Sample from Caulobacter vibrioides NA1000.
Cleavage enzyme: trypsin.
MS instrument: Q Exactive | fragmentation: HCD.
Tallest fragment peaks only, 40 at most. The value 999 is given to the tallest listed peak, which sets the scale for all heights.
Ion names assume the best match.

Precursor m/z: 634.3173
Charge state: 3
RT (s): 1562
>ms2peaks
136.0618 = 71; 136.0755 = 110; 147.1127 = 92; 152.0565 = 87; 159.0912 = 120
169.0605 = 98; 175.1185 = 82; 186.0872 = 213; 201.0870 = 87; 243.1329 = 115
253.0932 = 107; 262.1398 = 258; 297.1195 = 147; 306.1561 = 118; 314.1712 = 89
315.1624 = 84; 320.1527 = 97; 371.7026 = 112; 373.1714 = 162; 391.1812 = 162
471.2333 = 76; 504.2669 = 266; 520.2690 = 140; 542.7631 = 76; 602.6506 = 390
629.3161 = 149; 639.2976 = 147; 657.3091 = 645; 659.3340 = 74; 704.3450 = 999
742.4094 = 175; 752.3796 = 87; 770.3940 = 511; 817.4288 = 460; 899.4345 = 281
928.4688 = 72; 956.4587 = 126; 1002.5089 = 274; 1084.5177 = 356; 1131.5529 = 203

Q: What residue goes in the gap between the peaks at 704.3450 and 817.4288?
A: The residue matching the gap of 113.0838 is leucine or isoleucine (L/I), residue mass 113.0841.

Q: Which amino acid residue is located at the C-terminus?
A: Lysine, written K.

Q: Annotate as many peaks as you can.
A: 147.1127: y1, 262.1398: y2, 391.1812: y3, 504.2669: y4, 704.3450: y6, 817.4288: y7, 1002.5089: y9, 1131.5529: y10, 471.2333: b4, 657.3091: b5, 770.3940: b6, 899.4345: b7, 956.4587: b8, 1084.5177: b9, 542.7631: b9²⁺, 373.1714: y3-H2O, 928.4688: y8-NH3, 639.2976: b5-H2O, 320.1527: b5-H2O²⁺, 752.3796: b6-H2O, 629.3161: a5, 186.0872: int(QG), 201.0870: int(AE), 243.1329: int(IE), 314.1712: int(IAE), 159.0912: immonium W

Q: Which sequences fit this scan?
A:
1) ERQGWIEGQIAEIEDK - 0.99

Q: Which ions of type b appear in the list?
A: b4, b5, b6, b7, b8 and b9.

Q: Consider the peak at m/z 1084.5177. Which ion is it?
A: The signal at m/z 1084.5177 corresponds to b9, namely the first 9 residues (ERQGWIEGQ), charge 1+.